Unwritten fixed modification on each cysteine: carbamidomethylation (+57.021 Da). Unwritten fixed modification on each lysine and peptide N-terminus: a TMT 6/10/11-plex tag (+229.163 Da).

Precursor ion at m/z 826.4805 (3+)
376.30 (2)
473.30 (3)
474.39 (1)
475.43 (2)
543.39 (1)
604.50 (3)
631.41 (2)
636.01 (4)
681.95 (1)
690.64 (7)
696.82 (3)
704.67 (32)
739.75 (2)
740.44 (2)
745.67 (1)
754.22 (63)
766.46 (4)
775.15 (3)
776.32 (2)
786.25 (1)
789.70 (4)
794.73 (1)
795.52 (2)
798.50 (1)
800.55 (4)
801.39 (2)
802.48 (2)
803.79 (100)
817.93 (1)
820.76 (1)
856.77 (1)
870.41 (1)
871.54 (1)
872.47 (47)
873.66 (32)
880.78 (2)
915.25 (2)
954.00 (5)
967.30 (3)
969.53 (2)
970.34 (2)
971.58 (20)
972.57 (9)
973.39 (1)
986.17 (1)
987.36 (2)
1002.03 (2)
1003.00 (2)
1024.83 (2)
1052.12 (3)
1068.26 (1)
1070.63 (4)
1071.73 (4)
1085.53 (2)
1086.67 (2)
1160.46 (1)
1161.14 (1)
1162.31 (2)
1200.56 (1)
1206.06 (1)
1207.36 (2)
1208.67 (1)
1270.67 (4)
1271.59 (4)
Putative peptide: IASWADIVNAHVVPGSGVVK
Probability: 99%
Mods: only the fixed ones; Formula: C108[13C]8H187N27[15N]2O30; Calculated mass: 2476.4208 Da; Matched intensity: 79%; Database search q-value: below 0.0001; Species: Mus musculus
Fragment annotation:
376.30  y1
473.30  a3
475.43  y2
604.50  y10 2+
631.41  y4
636.01  b10 2+
696.82  y12 2+
704.67  b11 2+
740.44  b5-H2O
754.22  b12 2+
803.79  b13 2+
872.47  y7
873.66  y7 isotope
971.58  y8
972.57  y8 isotope
1070.63  y9
1085.53  b8
1086.67  b8 isotope
1270.67  b10
1271.59  b10 isotope

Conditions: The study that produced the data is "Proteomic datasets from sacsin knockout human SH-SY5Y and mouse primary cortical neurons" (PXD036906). The biological material was derived from Mus musculus. The proteins had been digested by trypsin. Fragmentation was carried out by CID. Fragments were measured at unit resolution, so match them within 0.5 m/z.